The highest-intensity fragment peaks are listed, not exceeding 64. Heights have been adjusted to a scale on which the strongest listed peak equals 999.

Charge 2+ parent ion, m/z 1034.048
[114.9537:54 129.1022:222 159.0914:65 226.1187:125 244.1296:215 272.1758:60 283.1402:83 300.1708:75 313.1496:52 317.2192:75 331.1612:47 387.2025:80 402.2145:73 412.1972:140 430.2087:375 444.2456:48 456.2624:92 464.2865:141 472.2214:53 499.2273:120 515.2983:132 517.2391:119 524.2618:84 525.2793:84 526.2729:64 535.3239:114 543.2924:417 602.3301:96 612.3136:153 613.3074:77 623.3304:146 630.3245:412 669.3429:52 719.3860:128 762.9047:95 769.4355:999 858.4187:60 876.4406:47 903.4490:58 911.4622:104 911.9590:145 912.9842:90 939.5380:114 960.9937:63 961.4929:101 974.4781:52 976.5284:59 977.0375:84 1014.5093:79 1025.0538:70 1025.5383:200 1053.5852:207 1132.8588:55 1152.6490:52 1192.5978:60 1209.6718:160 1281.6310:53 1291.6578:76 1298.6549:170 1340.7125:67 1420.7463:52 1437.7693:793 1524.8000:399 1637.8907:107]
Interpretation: DKWLSPMGVNGIPHAFAVK
Est. probability: 0.99
Calculated monoisotopic mass: 2066.0772 Da | Matched intensity: 85% | Bonds covered: 16 of 18 | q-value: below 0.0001 | Protein: Redoxin domain protein (Amuc_0260, B2UMF4) | Protein positions: 143-161 | Organism: Akkermansia muciniphila | Precursor neutral mass: 2066.081 Da | Residues whose order the peaks leave open: G11-I12, P13-H14
Labelled peaks:
129.1022	y1-H2O
159.0914	imm. W
226.1187	b2-H2O
244.1296	b2
272.1758	int WL-CO
300.1708	int WL
317.2192	y3
387.2025	int WLS
402.2145	a3
412.1972	b3-H2O
430.2087	b3
464.2865	y4
515.2983	a4
524.2618	int PHAFA
525.2793	b4-H2O
535.3239	y5
543.2924	b4
602.3301	a5
612.3136	b5-H2O
623.3304	int PHAFAV
630.3245	b5
719.3860	y14²⁺
762.9047	y15²⁺
769.4355	y7
858.4187	b7
911.4622	b17²⁺
911.9590	b17²⁺+i
939.5380	y9
960.9937	b18²⁺
961.4929	b18²⁺+i
976.5284	y18²⁺
977.0375	y18²⁺+i
1014.5093	b9
1025.5383	prec-NH3²⁺
1053.5852	y10
1152.6490	y11
1209.6718	y12
1281.6310	b12-NH3
1298.6549	b12
1340.7125	y13
1420.7463	y14-NH3
1437.7693	y14
1524.8000	y15
1637.8907	y16

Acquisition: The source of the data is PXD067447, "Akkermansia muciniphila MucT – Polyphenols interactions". Sample from Akkermansia muciniphila ATCC BAA-835. Sample details: strain: MucT (ATCC BAA-835); material: cells; medium: basal medium; treatment: vehicle control; time: 21 h. Enzymatic digestion was performed using trypsin. Recorded with HCD fragmentation (instrument: Orbitrap Exploris 480).